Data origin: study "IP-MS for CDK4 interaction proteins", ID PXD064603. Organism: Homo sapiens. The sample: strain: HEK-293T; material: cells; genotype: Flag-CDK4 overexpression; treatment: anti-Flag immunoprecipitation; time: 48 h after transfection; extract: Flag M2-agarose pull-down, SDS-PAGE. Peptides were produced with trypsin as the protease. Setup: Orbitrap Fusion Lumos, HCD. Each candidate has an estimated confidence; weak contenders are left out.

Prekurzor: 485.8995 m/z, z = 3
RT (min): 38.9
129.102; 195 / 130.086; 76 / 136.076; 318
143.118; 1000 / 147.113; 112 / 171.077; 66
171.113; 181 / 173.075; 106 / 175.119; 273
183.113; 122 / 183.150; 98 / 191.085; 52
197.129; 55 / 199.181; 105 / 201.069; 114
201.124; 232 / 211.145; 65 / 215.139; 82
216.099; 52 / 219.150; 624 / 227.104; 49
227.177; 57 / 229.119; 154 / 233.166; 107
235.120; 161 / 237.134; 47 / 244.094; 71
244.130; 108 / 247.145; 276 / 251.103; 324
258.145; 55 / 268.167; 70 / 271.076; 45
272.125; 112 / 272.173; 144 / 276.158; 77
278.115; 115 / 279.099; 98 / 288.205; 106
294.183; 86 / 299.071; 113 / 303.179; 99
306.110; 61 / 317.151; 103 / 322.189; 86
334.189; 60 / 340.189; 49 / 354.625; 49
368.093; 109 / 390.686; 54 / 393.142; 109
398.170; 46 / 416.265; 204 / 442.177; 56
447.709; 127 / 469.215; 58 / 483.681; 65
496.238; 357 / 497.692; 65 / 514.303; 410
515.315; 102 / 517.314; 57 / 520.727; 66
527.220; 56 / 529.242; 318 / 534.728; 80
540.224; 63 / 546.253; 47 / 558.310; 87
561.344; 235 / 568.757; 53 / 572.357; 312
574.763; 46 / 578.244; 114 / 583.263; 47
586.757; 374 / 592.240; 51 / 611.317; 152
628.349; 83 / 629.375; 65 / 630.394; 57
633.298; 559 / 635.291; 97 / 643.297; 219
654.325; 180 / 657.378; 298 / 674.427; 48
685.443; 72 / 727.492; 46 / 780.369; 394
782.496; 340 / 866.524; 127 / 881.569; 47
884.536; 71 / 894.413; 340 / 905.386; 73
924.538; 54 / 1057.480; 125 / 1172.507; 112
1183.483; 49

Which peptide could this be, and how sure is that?
GLIDYNFHC(+71.04)FR, probability 90%

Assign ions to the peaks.
175.119 = y1; 322.189 = y2; 496.238 = y3; 633.298 = y4; 317.151 = y4++; 780.369 = y5; 390.686 = y5++; 894.413 = y6; 447.709 = y6++; 1057.480 = y7; 529.242 = y7++; 1172.507 = y8; 586.757 = y8++; 643.297 = y9++; 171.113 = b2; 520.727 = y7-NH3++; 578.244 = y8-NH3++; 143.118 = a2; 393.142 = int DYN; 136.076 = immonium Y

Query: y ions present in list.
y1, y2, y3, y4, y5, y6, y7, y8 and y9.

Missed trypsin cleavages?
No missed sites.